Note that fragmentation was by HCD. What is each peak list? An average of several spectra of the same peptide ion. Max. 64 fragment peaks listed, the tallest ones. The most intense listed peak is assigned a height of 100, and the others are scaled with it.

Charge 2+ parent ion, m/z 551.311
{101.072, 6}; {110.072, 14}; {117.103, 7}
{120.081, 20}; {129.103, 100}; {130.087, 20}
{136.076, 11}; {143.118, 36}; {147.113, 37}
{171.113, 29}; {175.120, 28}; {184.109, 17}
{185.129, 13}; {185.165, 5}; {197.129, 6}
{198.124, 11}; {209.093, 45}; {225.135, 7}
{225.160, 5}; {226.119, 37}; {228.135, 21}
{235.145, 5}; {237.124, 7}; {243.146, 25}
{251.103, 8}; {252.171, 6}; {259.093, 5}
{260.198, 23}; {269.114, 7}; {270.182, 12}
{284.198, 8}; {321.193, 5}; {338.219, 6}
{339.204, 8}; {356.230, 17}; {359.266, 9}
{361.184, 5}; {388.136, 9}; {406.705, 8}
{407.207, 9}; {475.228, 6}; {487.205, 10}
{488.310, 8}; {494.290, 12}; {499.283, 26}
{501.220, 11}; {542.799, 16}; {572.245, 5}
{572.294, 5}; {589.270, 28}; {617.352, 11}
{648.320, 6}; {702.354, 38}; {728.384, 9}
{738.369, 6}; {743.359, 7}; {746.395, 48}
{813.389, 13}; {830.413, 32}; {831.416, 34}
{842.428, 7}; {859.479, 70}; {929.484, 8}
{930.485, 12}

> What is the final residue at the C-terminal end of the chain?
K, lysine.

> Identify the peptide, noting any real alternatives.
#1 NKIEEEVLK (0.99)

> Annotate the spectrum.
mz,ion
129.103,y1-H2O
130.087,y1-NH3
147.113,y1
225.135,b2-H2O
226.119,b2-NH3
243.146,b2
260.198,y2
338.219,b3-H2O
339.204,b3-NH3
356.230,b3
359.266,y3
388.136,internal EEE
487.205,internal EEEV
488.310,y4
494.290,y8(2+)
501.220,internal IEEE
542.799,precursor-NH3(2+)
617.352,y5
728.384,y6-H2O
743.359,b6
746.395,y6
842.428,b7
859.479,y7

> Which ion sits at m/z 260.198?
The m/z 260.198 peak is y2, meaning the last 2 residues (LK), charge 1+.

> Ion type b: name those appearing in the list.
b2, b3, b6 and b7.